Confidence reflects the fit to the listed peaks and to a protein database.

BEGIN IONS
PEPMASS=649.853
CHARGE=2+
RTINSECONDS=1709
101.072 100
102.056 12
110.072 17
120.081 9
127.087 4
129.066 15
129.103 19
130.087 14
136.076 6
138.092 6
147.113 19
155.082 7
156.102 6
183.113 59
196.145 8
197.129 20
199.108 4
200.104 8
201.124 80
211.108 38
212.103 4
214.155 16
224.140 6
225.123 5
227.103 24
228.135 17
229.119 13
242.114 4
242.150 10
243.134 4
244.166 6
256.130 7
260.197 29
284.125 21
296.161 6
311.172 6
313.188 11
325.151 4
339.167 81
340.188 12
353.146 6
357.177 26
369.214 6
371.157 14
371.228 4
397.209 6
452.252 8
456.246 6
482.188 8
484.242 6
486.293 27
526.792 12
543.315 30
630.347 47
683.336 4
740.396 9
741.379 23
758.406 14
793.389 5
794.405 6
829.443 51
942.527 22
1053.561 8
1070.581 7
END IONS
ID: VEQIAAIAQELN, 55% / another sequence or form, 45%
Measured neutral mass: 1297.691 Da
Explained peaks: 101.072 (immonium Q); 339.167 (b3-H2O); 201.124 (a2); 829.443 (y8); 211.108 (b2-H2O); 357.177 (b3); 741.379 (y7-NH3); 942.527 (y9); 228.135 (y2-H2O); 758.406 (y7); 229.119 (b2); 102.056 (immonium E); 313.188 (internal QIA); 740.396 (y7-H2O); 452.252 (b4-H2O); 1053.561 (b10); 1070.581 (y10)

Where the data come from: The sample originates from Equus caballus. Enzymatic digestion was performed using trypsin. Tandem mass spectra were obtained on Q Exactive.